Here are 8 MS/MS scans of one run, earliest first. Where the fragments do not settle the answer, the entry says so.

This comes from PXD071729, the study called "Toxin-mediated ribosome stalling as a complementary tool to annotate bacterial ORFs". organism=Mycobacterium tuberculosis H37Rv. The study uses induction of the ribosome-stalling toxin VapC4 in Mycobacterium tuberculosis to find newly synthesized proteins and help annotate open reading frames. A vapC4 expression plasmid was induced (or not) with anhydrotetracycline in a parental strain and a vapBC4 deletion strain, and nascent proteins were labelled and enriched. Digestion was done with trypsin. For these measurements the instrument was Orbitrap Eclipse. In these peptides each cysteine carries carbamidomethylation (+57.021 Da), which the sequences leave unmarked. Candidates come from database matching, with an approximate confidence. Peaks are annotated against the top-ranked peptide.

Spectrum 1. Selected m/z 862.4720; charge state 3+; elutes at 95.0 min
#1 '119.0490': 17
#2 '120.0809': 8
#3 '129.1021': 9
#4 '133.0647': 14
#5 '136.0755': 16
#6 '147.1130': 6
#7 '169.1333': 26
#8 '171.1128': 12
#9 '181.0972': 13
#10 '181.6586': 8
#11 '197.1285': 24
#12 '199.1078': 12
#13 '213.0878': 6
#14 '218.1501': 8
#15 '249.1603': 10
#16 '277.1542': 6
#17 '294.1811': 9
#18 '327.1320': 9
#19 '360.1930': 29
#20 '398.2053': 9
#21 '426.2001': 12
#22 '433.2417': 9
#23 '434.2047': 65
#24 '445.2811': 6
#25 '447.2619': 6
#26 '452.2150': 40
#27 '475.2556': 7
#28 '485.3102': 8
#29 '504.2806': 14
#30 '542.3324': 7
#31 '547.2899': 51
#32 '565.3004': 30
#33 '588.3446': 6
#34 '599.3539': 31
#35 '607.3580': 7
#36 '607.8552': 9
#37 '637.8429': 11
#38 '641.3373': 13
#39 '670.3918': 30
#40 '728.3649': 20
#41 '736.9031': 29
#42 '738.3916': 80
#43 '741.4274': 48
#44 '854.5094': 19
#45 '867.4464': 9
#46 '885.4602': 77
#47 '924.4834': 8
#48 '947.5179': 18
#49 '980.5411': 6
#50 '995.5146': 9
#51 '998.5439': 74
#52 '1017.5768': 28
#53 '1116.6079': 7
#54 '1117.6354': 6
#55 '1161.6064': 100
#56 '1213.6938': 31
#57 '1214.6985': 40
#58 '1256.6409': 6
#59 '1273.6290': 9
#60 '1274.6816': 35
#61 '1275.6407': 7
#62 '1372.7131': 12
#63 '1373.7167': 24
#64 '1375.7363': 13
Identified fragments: 129.1021 is y1-H2O, 136.0755 is immonium Y, 147.1130 is y1, 218.1501 is y2, 327.1320 is int(PDGG), 360.1930 is int(PVY), 426.2001 is int(PDGGV), 447.2619 is int(VYIA), 485.3102 is y5, 542.3324 is y6, 599.3539 is y7, 607.3580 is y13²⁺, 607.8552 is y13²⁺ M+1, 670.3918 is y8, 741.4274 is y9, 854.5094 is y10, 947.5179 is b9, 1017.5768 is y11, 1213.6938 is y13, 1214.6985 is y13 M+1, 1273.6290 is b13, 1372.7131 is b14
Proposed sequence: LKGASIYDVPDGGVPVYIAAGGPAVAK (fairly confident, 90%)
Bond coverage: 12 of 26
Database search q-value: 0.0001
Precursor neutral mass: 2584.394 Da

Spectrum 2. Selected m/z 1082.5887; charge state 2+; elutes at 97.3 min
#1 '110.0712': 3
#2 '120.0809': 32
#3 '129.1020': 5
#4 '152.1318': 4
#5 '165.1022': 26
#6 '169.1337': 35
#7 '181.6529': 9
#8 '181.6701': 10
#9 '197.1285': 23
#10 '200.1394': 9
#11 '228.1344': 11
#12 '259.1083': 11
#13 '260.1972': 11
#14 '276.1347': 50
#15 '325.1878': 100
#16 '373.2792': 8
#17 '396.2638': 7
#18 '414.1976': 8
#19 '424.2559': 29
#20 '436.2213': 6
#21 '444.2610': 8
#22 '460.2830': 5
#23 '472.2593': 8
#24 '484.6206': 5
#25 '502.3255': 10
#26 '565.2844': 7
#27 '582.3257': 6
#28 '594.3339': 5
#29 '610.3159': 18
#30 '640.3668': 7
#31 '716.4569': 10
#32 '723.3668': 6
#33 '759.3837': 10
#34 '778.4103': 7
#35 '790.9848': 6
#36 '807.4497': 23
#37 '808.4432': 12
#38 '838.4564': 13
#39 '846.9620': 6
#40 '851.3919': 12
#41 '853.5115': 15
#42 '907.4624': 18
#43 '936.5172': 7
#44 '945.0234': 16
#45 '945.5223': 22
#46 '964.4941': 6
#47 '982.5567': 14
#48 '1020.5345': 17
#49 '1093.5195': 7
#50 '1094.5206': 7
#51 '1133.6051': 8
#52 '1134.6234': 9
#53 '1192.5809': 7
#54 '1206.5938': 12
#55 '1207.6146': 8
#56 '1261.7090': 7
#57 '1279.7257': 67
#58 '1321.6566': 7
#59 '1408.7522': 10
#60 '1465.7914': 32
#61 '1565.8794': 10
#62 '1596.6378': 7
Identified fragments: 110.0712 is immonium H, 120.0809 is immonium F, 129.1020 is y1-H2O, 259.1083 is b2-NH3, 260.1972 is y2, 276.1347 is b2, 325.1878 is int(QPV), 373.2792 is y3, 414.1976 is int(QVGE), 424.2559 is int(PVQV), 444.2610 is a4, 472.2593 is b4, 502.3255 is y4, 610.3159 is int(PVQVGE), 640.3668 is y11²⁺, 716.4569 is y6, 838.4564 is y15-NH3²⁺, 846.9620 is y15²⁺, 853.5115 is y7, 936.5172 is y17-NH3²⁺, 945.0234 is y17²⁺, 945.5223 is y17²⁺ M+1, 964.4941 is b9-H2O, 982.5567 is y8, 1261.7090 is y11-H2O, 1279.7257 is y11, 1465.7914 is y13
Proposed sequence: FQPVQVGEPTVEHTIEILK (confident, 99%)
Bond coverage: 10 of 18
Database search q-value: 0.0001
Precursor neutral mass: 2163.163 Da

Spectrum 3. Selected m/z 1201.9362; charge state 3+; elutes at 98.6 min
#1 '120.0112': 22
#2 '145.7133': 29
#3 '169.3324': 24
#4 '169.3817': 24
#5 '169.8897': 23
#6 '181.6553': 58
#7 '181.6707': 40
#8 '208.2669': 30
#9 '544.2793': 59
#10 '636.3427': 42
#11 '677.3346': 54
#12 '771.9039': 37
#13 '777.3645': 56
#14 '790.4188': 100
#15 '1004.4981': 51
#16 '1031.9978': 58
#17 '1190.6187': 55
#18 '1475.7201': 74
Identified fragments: 544.2793 is b11²⁺, 636.3427 is b13²⁺, 677.3346 is b7, 771.9039 is b16²⁺, 777.3645 is y7, 790.4188 is b8, 1004.4981 is y9, 1475.7201 is y14
Proposed sequence: TGQPGHVLPAEIAEAAPTAGLM(+15.99)PTSSVNLGNWSASR (tentative, 60%); none of these (tentative, 40%)
Precursor neutral mass: 3602.787 Da

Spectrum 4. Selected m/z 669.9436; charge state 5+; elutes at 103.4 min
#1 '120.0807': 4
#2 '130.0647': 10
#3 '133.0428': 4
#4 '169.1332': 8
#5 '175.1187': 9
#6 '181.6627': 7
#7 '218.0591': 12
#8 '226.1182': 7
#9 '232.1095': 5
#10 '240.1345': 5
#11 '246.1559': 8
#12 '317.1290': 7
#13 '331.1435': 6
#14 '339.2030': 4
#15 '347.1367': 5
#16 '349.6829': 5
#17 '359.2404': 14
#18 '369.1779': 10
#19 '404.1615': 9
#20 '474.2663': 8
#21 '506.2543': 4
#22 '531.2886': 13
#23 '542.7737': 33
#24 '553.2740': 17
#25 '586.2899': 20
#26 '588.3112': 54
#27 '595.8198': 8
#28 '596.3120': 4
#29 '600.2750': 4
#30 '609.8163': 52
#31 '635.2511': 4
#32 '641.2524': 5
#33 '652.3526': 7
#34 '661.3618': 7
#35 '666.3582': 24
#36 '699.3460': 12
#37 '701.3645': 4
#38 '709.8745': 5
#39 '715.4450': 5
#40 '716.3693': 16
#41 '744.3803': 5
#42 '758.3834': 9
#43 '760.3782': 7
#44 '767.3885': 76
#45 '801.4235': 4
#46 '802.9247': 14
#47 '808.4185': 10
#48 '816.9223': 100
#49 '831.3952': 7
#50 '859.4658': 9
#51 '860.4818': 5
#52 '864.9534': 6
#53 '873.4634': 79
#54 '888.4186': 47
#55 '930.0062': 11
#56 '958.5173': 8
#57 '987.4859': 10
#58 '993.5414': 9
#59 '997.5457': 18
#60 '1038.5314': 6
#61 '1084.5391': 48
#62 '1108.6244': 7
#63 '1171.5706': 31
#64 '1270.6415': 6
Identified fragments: 133.0428 is immonium C(cam), 175.1187 is y1, 218.0591 is int(GC), 246.1559 is y2, 317.1290 is int(GCV), 331.1435 is int(LGC), 347.1367 is int(CVS), 349.6829 is y7-H2O²⁺, 359.2404 is y3, 369.1779 is int(PVGD), 404.1615 is int(GCVS), 474.2663 is y4, 531.2886 is y5, 542.7737 is y11²⁺, 553.2740 is b9²⁺, 586.2899 is y12²⁺, 588.3112 is y6, 609.8163 is b10²⁺, 666.3582 is b11²⁺, 699.3460 is y7-NH3, 701.3645 is b12-NH3²⁺, 709.8745 is b12²⁺, 716.3693 is y7, 758.3834 is b13-H2O²⁺, 767.3885 is b13²⁺, 816.9223 is b14²⁺, 831.3952 is y8, 864.9534 is b15-NH3²⁺, 873.4634 is b15²⁺, 888.4186 is y9, 930.0062 is b16²⁺, 958.5173 is b17²⁺, 987.4859 is y10, 1038.5314 is b18²⁺, 1084.5391 is y11, 1171.5706 is y12, 1270.6415 is y13
Proposed sequence: KRHPDLDENLISDVILGCVSPVGDQGGDIAR (confident, 99%)
Bond coverage: 22 of 30
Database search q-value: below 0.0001
Precursor neutral mass: 3344.682 Da

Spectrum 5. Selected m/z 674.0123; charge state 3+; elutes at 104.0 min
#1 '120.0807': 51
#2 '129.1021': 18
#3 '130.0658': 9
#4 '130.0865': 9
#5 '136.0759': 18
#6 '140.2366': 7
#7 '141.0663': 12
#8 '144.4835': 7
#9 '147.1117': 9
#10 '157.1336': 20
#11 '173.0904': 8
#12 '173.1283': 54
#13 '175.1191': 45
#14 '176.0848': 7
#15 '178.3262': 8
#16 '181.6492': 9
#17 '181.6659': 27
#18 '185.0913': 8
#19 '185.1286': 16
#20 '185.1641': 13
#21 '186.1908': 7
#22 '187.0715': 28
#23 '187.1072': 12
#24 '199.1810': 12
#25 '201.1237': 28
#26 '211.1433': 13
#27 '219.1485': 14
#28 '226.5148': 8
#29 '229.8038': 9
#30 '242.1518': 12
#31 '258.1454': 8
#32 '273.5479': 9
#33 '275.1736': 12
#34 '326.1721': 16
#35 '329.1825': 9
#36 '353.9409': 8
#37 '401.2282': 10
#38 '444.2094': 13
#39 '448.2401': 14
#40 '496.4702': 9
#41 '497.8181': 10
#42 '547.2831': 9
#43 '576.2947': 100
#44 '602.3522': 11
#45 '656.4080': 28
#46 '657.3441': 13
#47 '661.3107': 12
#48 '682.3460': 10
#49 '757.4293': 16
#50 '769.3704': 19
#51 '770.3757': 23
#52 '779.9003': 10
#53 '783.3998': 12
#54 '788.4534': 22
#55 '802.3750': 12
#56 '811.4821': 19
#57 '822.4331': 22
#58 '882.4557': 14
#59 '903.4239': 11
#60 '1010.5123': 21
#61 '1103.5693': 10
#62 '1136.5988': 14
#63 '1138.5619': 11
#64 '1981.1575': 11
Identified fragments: 120.0807 is immonium F, 157.1336 is int(AI-CO), 173.1283 is a2, 175.1191 is y1, 185.1286 is int(AI), 187.0715 is int(AD), 201.1237 is b2, 211.1433 is int(PL), 242.1518 is int(IQ), 258.1454 is b3, 326.1721 is int(DPL), 329.1825 is b4, 444.2094 is b5, 448.2401 is y3, 576.2947 is y5, 769.3704 is b8, 779.9003 is y14-H2O²⁺, 822.4331 is y7, 882.4557 is b9, 1010.5123 is b10, 1138.5619 is y10
Proposed sequence: TVGADPLDIQSTFVGAICR (confident, 99%)
Bond coverage: 11 of 18
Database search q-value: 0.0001
Precursor neutral mass: 2019.015 Da

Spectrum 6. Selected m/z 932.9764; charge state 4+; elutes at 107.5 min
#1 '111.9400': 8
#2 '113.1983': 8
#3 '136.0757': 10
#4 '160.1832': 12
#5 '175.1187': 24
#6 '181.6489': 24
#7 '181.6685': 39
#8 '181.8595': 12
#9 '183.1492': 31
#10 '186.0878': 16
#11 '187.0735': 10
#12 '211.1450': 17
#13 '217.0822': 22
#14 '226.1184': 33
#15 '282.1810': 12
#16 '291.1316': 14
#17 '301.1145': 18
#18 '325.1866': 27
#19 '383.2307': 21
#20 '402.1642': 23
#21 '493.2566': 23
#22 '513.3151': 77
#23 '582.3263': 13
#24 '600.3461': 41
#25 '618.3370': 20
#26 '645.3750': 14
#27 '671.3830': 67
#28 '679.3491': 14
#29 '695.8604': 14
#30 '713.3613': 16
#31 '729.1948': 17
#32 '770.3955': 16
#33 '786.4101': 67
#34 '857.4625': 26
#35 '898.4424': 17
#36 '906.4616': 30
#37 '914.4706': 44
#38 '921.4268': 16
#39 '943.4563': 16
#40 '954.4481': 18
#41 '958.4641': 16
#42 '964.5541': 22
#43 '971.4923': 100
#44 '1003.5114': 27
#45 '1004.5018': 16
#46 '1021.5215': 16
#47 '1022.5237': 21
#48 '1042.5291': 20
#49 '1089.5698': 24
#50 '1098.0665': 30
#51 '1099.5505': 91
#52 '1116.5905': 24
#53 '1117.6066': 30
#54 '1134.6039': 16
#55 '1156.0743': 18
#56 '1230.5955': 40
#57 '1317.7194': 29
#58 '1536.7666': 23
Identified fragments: 175.1187 is y1, 183.1492 is a2, 186.0878 is int(GQ), 187.0735 is int(AD), 211.1450 is b2, 217.0822 is int(TD), 226.1184 is int(QP), 282.1810 is int(PLA), 301.1145 is int(DGQ), 325.1866 is int(PQV), 383.2307 is int(PLAT), 402.1642 is int(TDGQ), 513.3151 is y4, 582.3263 is int(PQVSGI), 600.3461 is y5, 671.3830 is y6, 786.4101 is y7, 906.4616 is y19²⁺, 914.4706 is y9, 971.4923 is y10, 1003.5114 is b10-H2O, 1021.5215 is b10, 1022.5237 is b10 M+1, 1042.5291 is y11, 1099.5505 is y12, 1116.5905 is b11-H2O, 1134.6039 is b11, 1230.5955 is y13
Proposed sequence: LPSFSLTSTSITDGQPLATPQVSGIMGAGGADASPQLR (fairly confident, 90%)
Bond coverage: 14 of 37
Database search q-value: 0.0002
Precursor neutral mass: 3727.876 Da

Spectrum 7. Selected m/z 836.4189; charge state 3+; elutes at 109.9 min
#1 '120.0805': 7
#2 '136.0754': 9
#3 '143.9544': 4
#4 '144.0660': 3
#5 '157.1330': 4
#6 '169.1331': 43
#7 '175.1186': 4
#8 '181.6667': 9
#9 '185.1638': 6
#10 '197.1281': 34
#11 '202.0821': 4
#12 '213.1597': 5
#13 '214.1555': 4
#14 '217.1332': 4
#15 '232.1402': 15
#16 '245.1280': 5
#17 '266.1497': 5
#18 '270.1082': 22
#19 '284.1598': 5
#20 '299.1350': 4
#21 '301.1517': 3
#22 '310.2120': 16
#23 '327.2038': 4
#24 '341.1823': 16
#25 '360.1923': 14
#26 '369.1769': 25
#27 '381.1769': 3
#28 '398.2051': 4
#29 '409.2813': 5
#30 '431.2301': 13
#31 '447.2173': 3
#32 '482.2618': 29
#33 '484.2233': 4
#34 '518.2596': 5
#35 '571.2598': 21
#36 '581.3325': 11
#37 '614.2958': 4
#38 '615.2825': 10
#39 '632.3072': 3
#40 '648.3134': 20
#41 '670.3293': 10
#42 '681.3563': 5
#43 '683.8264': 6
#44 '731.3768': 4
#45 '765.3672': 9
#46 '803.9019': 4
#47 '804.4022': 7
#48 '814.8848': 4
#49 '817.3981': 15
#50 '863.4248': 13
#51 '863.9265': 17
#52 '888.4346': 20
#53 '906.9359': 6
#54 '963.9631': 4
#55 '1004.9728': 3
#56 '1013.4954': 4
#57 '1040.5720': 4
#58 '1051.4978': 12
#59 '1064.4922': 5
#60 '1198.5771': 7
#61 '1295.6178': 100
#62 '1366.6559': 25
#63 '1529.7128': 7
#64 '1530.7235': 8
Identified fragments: 120.0805 is immonium F, 136.0754 is immonium Y, 169.1331 is int(PV-CO), 175.1186 is y1, 185.1638 is int(VI-CO), 197.1281 is int(PV), 202.0821 is int(NS), 213.1597 is int(VI), 217.1332 is int(PF-CO), 232.1402 is y2, 245.1280 is int(PF), 266.1497 is int(SPV-H2O), 270.1082 is b3, 284.1598 is int(SPV), 299.1350 is int(NSP), 301.1517 is int(VNS), 310.2120 is int(PVI), 327.2038 is int(IVN), 341.1823 is a4, 360.1923 is int(PVY), 369.1769 is b4, 398.2051 is int(VNSP), 409.2813 is int(PVIV), 431.2301 is int(PVYA), 482.2618 is b5, 484.2233 is y4, 571.2598 is y5, 581.3325 is b6, 648.3134 is y11²⁺, 670.3293 is y6, 683.8264 is y12²⁺, 765.3672 is y13²⁺, 817.3981 is y7, 863.4248 is y15²⁺, 863.9265 is y15²⁺ M+1, 888.4346 is y8, 906.9359 is y16²⁺, 963.9631 is y17²⁺, 1004.9728 is y18-NH3²⁺, 1013.4954 is y18²⁺, 1051.4978 is y9, 1198.5771 is y10, 1295.6178 is y11, 1366.6559 is y12, 1529.7128 is y13, 1530.7235 is y13 M+1
Proposed sequence: GDPVIVNSPVYAPFYAFVSHDGR (confident, 99%)
Bond coverage: 18 of 22
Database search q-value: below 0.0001
Precursor neutral mass: 2506.235 Da

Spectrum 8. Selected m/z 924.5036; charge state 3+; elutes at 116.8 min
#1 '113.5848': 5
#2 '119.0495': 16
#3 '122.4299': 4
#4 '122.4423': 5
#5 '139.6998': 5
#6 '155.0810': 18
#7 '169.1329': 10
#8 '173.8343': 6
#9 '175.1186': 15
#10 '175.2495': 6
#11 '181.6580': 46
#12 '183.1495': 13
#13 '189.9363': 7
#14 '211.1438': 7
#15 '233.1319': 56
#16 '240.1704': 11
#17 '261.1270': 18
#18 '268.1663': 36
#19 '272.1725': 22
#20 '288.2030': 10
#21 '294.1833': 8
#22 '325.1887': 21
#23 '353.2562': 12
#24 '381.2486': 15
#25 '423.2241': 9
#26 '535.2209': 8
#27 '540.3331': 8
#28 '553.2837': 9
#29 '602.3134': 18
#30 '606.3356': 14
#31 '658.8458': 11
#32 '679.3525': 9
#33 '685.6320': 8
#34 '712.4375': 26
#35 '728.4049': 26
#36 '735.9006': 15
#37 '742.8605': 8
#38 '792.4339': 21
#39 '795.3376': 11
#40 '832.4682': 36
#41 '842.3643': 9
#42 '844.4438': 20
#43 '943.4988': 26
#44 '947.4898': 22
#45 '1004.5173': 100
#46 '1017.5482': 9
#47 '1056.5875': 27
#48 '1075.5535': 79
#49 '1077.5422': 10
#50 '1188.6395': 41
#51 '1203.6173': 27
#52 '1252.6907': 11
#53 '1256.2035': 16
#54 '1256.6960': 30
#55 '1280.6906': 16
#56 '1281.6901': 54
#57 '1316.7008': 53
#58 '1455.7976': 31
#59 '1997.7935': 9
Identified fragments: 155.0810 is int(PG), 175.1186 is y1, 183.1495 is int(LP-CO), 211.1438 is int(LP), 233.1319 is a2, 261.1270 is b2, 268.1663 is int(LPG), 288.2030 is y2, 294.1833 is y4²⁺, 381.2486 is int(LPGL), 602.3134 is b12²⁺, 728.4049 is y14²⁺, 735.9006 is b15²⁺, 792.4339 is b16²⁺, 795.3376 is b8, 832.4682 is y7, 947.4898 is y8, 1004.5173 is y9, 1075.5535 is y10, 1188.6395 is y11, 1203.6173 is b12, 1256.2035 is y25²⁺, 1256.6960 is y25²⁺ M+1, 1316.7008 is b13, 1455.7976 is y14
Proposed sequence: M(+15.99)LPAGDGHPVLVLPGLLAGDGSTWILR (confident, 99%)
Bond coverage: 13 of 26
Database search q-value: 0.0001
Precursor neutral mass: 2770.489 Da